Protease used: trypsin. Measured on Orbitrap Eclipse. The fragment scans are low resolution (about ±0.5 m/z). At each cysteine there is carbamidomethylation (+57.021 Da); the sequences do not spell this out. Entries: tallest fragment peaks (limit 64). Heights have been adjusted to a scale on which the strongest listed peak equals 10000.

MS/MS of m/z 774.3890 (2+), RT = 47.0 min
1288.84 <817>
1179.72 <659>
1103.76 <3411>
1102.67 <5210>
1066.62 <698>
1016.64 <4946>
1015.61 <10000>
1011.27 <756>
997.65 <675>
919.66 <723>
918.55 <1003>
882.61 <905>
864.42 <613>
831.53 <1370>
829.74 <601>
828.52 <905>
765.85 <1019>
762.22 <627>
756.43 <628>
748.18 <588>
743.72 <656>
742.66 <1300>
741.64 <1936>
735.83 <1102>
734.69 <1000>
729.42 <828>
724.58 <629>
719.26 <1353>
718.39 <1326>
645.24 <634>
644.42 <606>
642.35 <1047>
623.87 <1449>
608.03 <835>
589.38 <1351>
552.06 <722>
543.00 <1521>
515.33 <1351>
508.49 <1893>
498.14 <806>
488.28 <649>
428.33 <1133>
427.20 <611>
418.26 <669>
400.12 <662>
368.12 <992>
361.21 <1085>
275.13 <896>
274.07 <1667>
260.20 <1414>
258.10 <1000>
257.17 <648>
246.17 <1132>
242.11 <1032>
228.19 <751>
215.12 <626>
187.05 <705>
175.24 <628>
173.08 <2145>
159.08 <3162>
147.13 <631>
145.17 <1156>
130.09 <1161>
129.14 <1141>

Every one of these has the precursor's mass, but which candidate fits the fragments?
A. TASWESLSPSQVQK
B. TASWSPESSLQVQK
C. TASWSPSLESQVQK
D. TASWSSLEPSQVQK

Best fit: C
The b and y ion matches total 9 for A, 11 for B, 14 for C and 11 for D.

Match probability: 0.99
Annotation: y1 147.13; y5 589.38; y6 718.39; y7 831.53; y8 918.55; y9 1015.61; y9++ 508.49; y10 1102.67; y10++ 552.06; y11 1288.84; b2 173.08; b3 260.20; y1-H2O 129.14; y1-NH3 130.09; y2-H2O 257.17; y9-H2O 997.65; y10-H2O++ 543.00; b3-H2O 242.11; b4-H2O 428.33; b5-H2O 515.33; a2 145.17; a4 418.26; immonium W 159.08; y8 13C 919.66; y9 13C 1016.64; y10 13C 1103.76